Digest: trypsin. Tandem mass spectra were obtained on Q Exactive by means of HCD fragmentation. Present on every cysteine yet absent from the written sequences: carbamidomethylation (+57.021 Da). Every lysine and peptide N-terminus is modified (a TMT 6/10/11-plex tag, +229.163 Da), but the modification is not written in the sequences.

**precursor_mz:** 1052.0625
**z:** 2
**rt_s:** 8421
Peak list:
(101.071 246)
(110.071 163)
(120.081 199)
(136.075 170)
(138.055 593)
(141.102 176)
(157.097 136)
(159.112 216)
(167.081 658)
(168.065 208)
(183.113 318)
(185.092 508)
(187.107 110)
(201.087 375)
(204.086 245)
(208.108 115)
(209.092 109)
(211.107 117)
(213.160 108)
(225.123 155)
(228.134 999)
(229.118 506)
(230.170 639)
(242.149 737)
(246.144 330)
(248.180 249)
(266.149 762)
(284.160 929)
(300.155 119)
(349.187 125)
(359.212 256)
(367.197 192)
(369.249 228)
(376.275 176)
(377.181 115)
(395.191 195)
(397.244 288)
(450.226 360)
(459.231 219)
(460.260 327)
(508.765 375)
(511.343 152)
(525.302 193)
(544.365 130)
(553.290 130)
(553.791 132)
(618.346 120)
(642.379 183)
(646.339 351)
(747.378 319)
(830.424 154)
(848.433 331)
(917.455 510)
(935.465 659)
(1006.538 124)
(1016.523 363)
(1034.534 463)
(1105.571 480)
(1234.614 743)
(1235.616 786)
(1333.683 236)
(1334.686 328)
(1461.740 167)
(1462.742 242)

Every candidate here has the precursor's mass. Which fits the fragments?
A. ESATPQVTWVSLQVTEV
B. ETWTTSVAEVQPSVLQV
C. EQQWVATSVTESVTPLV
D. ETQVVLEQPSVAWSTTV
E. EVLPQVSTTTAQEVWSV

Option B, ETWTTSVAEVQPSVLQV. Matches (b and y ions) = 1 for A, 12 for B, 1 for C, 2 for D and 2 for E.

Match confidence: 99%
Annotation: 228.134 is y2-H2O, 284.160 is int PSV, 1235.616 is b9+i, 266.149 is int PSV-H2O, 1234.614 is b9, 935.465 is b6, 230.170 is tag ion, 917.455 is b6-H2O, 229.118 is y2-NH3, 1105.571 is b8, 1034.534 is b7, 1016.523 is b7-H2O, 646.339 is b3, 848.433 is b5, 246.144 is y2, 1334.686 is b10+i, 460.260 is b2, 397.244 is int PSVL, 359.212 is b1, 101.071 is imm. Q, 1462.742 is b11+i, 1333.683 is b10, 525.302 is int PSVLQ, 642.379 is y6, 1461.740 is b11, 830.424 is b5-H2O, 1006.538 is a7, 618.346 is a3, 300.155 is int VAE